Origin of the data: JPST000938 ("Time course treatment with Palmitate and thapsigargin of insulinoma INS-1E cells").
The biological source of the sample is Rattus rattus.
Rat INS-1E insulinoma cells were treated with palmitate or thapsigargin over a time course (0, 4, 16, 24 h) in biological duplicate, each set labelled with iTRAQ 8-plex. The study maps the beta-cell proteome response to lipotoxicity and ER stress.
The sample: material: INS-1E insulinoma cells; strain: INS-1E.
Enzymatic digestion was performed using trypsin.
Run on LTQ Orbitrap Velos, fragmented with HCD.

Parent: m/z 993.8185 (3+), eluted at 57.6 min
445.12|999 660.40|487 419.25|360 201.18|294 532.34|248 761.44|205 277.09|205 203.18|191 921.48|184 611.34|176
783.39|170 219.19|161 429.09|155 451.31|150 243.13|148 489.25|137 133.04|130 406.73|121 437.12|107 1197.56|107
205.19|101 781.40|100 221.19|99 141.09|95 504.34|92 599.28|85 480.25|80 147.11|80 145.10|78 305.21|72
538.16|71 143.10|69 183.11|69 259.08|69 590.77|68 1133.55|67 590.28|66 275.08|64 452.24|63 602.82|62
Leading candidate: (itraq8)-NLQTC(cam)M(ox)EVLEALC(cam)GGSLGDC(cam)K(itraq8)
Match probability: 90%
Mods: an iTRAQ 8-plex tag on the N-terminus, carbamidomethylation on C5, oxidation on M6, carbamidomethylation on C13, carbamidomethylation on C20 and an iTRAQ 8-plex tag on K21; Molecular formula: C108[13C]14H207N33[15N]2O42S4; Precursor mass error: -3.2 ppm; Explained intensity: 43%; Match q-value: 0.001; Neutral mass: 2978.434 Da
Fragment assignments:
m/z 660.40: b3
m/z 419.25: b1
m/z 532.34: b2
m/z 761.44: b4
m/z 921.48: b5
m/z 611.34: y2
m/z 783.39: y4
m/z 451.31: y1
m/z 133.04: C(cam) immonium
m/z 437.12: int C(cam)M(ox)E
m/z 1197.56: b7
m/z 504.34: a2
m/z 305.21: whole tag
m/z 538.16: int TC(cam)M(ox)E
m/z 1133.55: b7-CH4SO
m/z 275.08: int C(cam)GG